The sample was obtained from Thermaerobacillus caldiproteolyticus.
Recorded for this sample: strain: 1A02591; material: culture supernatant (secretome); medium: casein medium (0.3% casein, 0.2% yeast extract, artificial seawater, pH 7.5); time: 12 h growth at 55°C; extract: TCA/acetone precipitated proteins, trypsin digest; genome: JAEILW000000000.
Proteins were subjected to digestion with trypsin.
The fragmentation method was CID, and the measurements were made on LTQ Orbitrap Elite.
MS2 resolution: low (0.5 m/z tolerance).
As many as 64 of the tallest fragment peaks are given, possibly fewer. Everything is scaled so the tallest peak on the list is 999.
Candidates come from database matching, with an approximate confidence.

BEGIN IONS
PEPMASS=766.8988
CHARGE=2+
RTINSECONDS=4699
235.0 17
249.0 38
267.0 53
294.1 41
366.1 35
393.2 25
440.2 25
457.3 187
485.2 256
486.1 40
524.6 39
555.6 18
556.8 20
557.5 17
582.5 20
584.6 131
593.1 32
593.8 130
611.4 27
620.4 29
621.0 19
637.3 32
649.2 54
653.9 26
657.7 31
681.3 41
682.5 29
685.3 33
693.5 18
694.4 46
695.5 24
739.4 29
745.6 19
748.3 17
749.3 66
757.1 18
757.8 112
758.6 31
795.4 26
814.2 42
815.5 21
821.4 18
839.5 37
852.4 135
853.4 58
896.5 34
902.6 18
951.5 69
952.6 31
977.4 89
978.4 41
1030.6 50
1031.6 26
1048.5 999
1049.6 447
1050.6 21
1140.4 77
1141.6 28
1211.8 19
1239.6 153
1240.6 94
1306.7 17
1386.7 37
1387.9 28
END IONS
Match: FAEHPVGTGPFVFK (confident)
Modifications: none | Cleavages seen: 10 of 13 | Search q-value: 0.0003 | Species: Thermaerobacillus caldiproteolyticus | Observed mass: 1531.783 Da
Peak labels:
1048.5: y10
1049.6: y10 M+1
485.2: b4
457.3: a4
1239.6: b12
852.4: y8
593.8: y11^2
757.8: prec-H2O^2
1240.6: b12 M+1
1140.4: b11
951.5: y9
853.4: y8 M+1
1030.6: y10-H2O
694.4: y6
294.1: y2
681.3: b6
486.1: b4 M+1
1386.7: b13
839.5: b8
896.5: b9
637.3: y5
952.6: y9 M+1
1387.9: b13 M+1
1141.6: b11 M+1
795.4: y7
393.2: y3
695.5: y6 M+1
821.4: b8-H2O